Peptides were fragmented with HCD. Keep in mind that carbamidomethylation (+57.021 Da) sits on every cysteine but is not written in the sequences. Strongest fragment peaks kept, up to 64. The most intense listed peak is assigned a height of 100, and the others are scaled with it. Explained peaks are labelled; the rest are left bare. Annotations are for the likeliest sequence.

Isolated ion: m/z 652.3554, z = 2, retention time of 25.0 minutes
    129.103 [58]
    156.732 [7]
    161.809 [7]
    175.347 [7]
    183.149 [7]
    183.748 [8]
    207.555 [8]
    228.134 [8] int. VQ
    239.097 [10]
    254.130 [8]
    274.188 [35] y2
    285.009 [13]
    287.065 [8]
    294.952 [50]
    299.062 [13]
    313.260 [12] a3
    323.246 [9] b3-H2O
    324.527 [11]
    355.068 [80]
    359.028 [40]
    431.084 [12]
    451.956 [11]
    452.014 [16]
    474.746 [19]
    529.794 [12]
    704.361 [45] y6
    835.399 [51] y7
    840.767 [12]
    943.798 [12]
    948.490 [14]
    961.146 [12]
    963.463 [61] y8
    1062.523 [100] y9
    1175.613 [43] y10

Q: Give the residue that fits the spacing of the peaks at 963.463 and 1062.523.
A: The difference is 99.060, which corresponds to valine (V), residue mass 99.068.

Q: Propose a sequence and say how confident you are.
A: KIVQMTEAEVR
Match probability: 0.99

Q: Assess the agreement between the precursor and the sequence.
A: Compared with the calculated m/z (652.3556), the error amounts to -0.2 ppm.